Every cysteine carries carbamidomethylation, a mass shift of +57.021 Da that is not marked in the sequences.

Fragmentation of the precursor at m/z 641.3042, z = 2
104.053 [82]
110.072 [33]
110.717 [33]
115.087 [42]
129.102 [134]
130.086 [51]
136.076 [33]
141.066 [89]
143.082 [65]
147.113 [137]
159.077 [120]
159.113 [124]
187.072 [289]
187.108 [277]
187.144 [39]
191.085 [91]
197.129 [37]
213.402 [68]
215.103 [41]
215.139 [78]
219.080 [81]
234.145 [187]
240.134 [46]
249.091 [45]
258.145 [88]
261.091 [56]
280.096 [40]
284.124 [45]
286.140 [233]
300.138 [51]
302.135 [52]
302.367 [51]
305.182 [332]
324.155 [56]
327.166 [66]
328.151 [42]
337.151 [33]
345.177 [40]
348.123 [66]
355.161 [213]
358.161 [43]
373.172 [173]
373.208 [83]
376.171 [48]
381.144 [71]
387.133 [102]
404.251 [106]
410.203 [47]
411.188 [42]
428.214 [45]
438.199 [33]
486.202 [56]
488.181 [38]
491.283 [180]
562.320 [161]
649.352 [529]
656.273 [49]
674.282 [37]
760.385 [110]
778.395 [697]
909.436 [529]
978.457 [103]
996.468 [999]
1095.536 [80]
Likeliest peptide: ADVSMESASVASK (confidence 0.99)
Modified residues: none | Theoretical neutral mass: 1280.5918 Da | Intensity explained: 80% | Cleavages seen: 11 of 12 | Neutral mass: 1280.594 Da
Ion assignments: {"104.053": "Imm-M", "129.102": "y1-H2O", "130.086": "y1-NH3", "147.113": "y1", "159.077": "a2", "159.113": "internal VS-CO", "187.072": "b2", "187.108": "internal VS", "191.085": "internal SM-CO", "215.103": "internal DV", "219.080": "internal SM", "234.145": "y2", "258.145": "a3", "261.091": "internal ME", "284.124": "internal DVS-H2O", "286.140": "b3", "302.135": "internal DVS", "305.182": "y3", "345.177": "a4", "348.123": "internal SME", "355.161": "b4-H2O", "373.172": "b4", "404.251": "y4", "486.202": "b5-H2O", "491.283": "y5", "562.320": "y6", "649.352": "y7", "760.385": "y8-H2O", "778.395": "y8", "909.436": "y9", "978.457": "y10-H2O", "996.468": "y10", "1095.536": "y11"}

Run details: The specimen is from Legionella pneumophila. Enzymatic digestion was performed using trypsin. Instrument: Q Exactive, HCD.